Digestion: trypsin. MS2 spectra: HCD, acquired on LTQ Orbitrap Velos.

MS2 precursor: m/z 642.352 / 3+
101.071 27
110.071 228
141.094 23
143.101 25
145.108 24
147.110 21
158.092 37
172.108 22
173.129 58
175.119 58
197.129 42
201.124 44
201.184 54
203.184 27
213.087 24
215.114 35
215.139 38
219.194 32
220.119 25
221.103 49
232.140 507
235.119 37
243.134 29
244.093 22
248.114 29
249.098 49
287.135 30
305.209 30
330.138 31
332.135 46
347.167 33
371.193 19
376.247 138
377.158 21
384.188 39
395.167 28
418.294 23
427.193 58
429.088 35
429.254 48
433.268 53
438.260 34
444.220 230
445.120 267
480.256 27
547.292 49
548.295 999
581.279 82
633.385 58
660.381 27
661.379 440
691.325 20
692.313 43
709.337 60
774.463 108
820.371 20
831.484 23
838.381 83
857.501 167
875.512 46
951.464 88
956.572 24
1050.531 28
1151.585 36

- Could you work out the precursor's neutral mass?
  Mass (neutral) 1924.034 Da, computed as (m/z − 1.00728) × 3.

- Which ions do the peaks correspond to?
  {"175.119": "y1", "232.140": "y2", "347.167": "y3", "444.220": "y4", "581.279": "y5", "709.337": "y6", "838.381": "y7", "951.464": "y8", "1050.531": "y9", "1151.585": "y10", "376.247": "b1", "433.268": "b2", "548.295": "b3", "661.379": "b4", "774.463": "b5", "875.512": "b6", "158.092": "y1-NH3", "215.114": "y2-NH3", "330.138": "y3-NH3", "427.193": "y4-NH3", "691.325": "y6-H2O", "692.313": "y6-NH3", "820.371": "y7-H2O", "857.501": "b6-H2O", "956.572": "b7-H2O", "633.385": "a4", "173.129": "internal TV-CO", "197.129": "internal IT-H2O", "201.124": "internal TV", "213.087": "internal PD", "215.139": "internal IT", "235.119": "internal HP", "243.134": "internal LE", "371.193": "internal LEQ", "377.158": "internal EQH-H2O", "395.167": "internal EQH", "101.071": "immonium Q", "110.071": "immonium H", "305.209": "intact tag"}

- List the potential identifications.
  (+304.21)-AGDIITVLEQHPDGR 99%

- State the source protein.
  Caskin-1 (Caskin1, Q8VHK2, Rattus norvegicus), residues 305 to 319.

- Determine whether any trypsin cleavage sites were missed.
  Missed cleavages: none.

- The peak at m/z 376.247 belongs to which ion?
  m/z 376.247 is assigned as b1, that is, the first residue (A), charge 1+.